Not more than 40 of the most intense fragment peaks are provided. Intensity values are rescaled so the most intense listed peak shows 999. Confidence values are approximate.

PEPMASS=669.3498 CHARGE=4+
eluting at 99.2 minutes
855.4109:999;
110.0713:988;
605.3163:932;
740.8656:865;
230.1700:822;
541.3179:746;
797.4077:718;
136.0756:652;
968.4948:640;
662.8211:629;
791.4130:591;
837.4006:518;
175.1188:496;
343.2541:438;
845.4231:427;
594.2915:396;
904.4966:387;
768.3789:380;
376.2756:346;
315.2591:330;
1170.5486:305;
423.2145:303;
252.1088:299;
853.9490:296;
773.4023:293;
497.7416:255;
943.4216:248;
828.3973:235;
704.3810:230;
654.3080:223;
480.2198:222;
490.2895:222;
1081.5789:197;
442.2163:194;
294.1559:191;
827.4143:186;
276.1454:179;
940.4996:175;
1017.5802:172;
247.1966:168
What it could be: {"[TMT6plex]-IM[Oxidation]DYSLLLGVHNIDQQERER": "99%"}
Formula: C112[13C]4H189N32[15N]O37S; Monoisotopic mass: 2673.3747 Da; Protein: Phosphatidylinositol 4-phosphate 5-kinase type-1 gamma (Pip5k1c, O70161); Position in protein: 314-333; Observed mass: 2673.370 Da; Order taken from the database: G9-V10, N12-D14, Q15-E19
Assignments:
855.4109:999 <b5>;
110.0713:988 <Imm-H>;
605.3163:932 <b3>;
740.8656:865 <y12^2+>;
230.1700:822 <tag ion>;
541.3179:746 <b3-CH4SO>;
797.4077:718 <y13^2+>;
136.0756:652 <Imm-Y>;
968.4948:640 <b6>;
662.8211:629 <y10^2+>;
791.4130:591 <b5-CH4SO>;
837.4006:518 <b5-H2O>;
175.1188:496 <y1>;
343.2541:438 <b1>;
845.4231:427 <y6>;
594.2915:396 <y9^2+>;
904.4966:387 <b6-CH4SO>;
768.3789:380 <b4>;
376.2756:346 <?>;
315.2591:330 <a1>;
1170.5486:305 <y9-NH3>;
423.2145:303 <y6^2+>;
252.1088:299 <internal HN>;
853.9490:296 <y14^2+>;
773.4023:293 <?>;
497.7416:255 <?>;
943.4216:248 <y7-NH3>;
828.3973:235 <y6-NH3>;
704.3810:230 <b4-CH4SO>;
654.3080:223 <y10-NH3^2+>;
480.2198:222 <internal HNID>;
490.2895:222 <b2>;
1081.5789:197 <b7>;
442.2163:194 <y10^3+>;
294.1559:191 <internal GVH>;
827.4143:186 <y6-H2O>;
276.1454:179 <?>;
940.4996:175 <a6>;
1017.5802:172 <b7-CH4SO>;
247.1966:168 <?>

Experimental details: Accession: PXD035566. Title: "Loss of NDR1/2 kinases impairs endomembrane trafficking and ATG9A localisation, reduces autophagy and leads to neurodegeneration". Species: Mus musculus. Sample conditions: strain: C57BL/6J background; material: hippocampus; time: postnatal day 20; extract: total proteome (phospho-enrichment flow-through), high-pH reversed-phase fraction; tmt mix: 5 control and 5 Ndr1/2 double knockout hippocampi; fraction: high-pH fraction 4. Digestion of the proteins employed trypsin. These are HCD spectra acquired on Orbitrap Eclipse.